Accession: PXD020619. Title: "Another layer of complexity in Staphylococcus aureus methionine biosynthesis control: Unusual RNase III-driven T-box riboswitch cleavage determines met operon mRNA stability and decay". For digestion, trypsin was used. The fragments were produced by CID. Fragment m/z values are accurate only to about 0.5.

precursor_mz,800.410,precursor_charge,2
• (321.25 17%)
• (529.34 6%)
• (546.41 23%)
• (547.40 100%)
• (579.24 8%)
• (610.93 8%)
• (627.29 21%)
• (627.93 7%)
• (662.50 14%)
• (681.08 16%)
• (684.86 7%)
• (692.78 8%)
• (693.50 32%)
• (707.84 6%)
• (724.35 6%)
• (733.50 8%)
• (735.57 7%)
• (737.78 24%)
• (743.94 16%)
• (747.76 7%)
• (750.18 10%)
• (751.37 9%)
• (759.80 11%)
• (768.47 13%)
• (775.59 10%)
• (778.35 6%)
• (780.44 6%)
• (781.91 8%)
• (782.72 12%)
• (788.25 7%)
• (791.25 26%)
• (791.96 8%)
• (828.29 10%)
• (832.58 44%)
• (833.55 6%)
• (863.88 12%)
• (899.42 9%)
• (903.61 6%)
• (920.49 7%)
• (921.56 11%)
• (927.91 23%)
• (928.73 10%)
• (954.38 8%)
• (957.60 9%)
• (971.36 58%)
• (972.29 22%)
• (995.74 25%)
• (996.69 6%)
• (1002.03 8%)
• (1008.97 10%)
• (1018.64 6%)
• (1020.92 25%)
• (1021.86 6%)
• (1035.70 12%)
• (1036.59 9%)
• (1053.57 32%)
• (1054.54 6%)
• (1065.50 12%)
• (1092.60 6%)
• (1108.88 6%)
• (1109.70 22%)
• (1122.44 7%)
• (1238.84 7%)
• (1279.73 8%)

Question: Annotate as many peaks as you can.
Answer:
547.40	y4
832.58	y7
1053.57	b9
693.50	y11++
995.74	y8
1109.70	y9
321.25	y2
743.94	y12++
662.50	y5
768.47	b6
921.56	b8-NH3
775.59	y6
1279.73	b11
920.49	b8-H2O
1238.84	y10
1092.60	y9-NH3
833.55	y7 M+1
996.69	y8 M+1
529.34	y4-H2O
1054.54	b9 M+1

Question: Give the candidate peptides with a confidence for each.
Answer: LTFENYGLDPEK[Label:13C(6)15N(2)]R[Label:13C(6)15N(4)]
Match confidence: 99%
Also possible: none in contention

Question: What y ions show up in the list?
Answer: y2, y4, y5, y6, y7, y8, y9, y10, y11 and y12.

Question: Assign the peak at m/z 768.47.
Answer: m/z 768.47 is assigned as b6, that is, the first 6 residues (LTFENY), charge 1+.

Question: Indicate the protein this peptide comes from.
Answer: Transketolase (tkt, P66962), residues 272 to 284.

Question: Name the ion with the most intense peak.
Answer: m/z 547.40 represents y4, namely the last 4 residues (PEKR), charge 1+.